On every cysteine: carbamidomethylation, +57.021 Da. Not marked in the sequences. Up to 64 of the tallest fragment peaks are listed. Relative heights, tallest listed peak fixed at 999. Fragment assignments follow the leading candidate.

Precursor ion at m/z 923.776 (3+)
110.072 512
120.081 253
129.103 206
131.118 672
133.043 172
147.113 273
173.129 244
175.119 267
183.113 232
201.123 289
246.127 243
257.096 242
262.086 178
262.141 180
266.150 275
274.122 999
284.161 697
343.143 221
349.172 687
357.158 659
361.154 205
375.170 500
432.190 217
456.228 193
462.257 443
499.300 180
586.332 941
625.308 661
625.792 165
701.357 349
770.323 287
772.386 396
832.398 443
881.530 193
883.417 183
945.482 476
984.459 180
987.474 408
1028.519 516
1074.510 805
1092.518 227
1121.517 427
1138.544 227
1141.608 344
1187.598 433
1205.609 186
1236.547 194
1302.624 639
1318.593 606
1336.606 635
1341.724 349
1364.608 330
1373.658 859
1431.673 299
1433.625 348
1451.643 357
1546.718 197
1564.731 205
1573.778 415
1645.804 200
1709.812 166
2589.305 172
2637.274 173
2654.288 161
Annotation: 175.119 is y1 +R, 499.300 is y4 +PLN, 586.332 is y5 +S, 701.357 is y6 +D, 832.398 is y7 +M, 945.482 is y8 +L, 1092.518 is y9 +M[Oxidation], 1205.609 is y10 +L, 2654.288 is y23, 770.323 is b7, 1236.547 is b11, 1364.608 is b12 +Q, 1451.643 is b13 +S, 1564.731 is b14 +L, 1028.519 is y9-CH4SO, 1074.510 is y9-H2O, 1141.608 is y10-CH4SO, 1187.598 is y10-H2O, 1341.724 is y12-CH4SO, 2637.274 is y23-NH3, 1433.625 is b13-H2O, 1546.718 is b14-H2O, 1336.606 is a12, 110.072 is imm H, 133.043 is imm C(cam)
Top candidate: DPGSCRPDITHQSLLM[Oxidation]LMDSPLNR [0.98]
Modified residues: oxidation on M16
Molecular formula: C114H189N35O39S3
Monoisotopic mass: 2768.3044 Da
Matched intensity: 39%
Cleavages seen: 13 of 23
Taxon: Spodoptera frugiperda
Neutral mass: 2768.306 Da

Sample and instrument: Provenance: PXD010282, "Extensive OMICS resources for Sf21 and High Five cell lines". Species listed for the study: Spodoptera frugiperda and Trichoplusia ni. Recorded for this sample: strain: Sf21; material: cells; extract: tryptic peptides, high pH reversed-phase prefractionated; method: MaxQuant Andromeda peak list, HCD FTMS. Protease used: trypsin. The software merged each recognised isotope cluster into one peak at charge 1.